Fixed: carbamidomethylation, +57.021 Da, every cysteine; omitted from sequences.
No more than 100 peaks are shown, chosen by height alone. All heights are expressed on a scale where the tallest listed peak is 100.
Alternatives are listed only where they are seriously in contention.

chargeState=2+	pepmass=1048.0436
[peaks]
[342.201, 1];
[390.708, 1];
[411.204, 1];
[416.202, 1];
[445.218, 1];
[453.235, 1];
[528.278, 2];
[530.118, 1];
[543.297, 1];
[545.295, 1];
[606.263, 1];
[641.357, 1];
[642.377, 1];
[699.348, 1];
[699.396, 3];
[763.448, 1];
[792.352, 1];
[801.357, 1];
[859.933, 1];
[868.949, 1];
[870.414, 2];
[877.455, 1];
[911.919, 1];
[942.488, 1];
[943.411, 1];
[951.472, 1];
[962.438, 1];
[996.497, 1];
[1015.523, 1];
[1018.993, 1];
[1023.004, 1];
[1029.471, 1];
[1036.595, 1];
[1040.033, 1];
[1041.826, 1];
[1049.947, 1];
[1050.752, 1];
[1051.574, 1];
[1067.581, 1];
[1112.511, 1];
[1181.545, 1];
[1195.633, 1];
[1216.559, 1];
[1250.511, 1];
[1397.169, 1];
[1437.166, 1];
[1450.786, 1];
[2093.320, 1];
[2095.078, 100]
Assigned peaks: [(342.201, "b3"), (528.278, "b4"), (543.297, "y4"), (641.357, "b5"), (699.396, "y6"), (951.472, "y9-NH3"), (2095.078, "precursor")]
Likeliest peptide: LVEWIVVQCGPDVGRPDR
Reliability: 0.90
Competing matches: n/a
Chemical formula: C92H147N27O27S; Share of listed intensity explained: 78%; Bond coverage: 5 of 17; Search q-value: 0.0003; Protein match: Transgelin (Tagln, P37804); Location: 30-47; Species: Mus musculus; Observed mass: 2094.073 Da; Order not shown by the fragments: L1-E3, V6-D12, V13-G14, R15-R18

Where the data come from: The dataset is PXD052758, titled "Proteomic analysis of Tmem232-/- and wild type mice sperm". The origin of the sample is Mus musculus. The sample: material: sperm from caudal epididymis; time: 8 weeks old; multiplexed genotypes: Tmem232 knockout and wild type. The proteins were cleaved with trypsin. Run on timsTOF Pro. Fragment m/z values are singly charged equivalents where a charge could be assigned, and as recorded otherwise.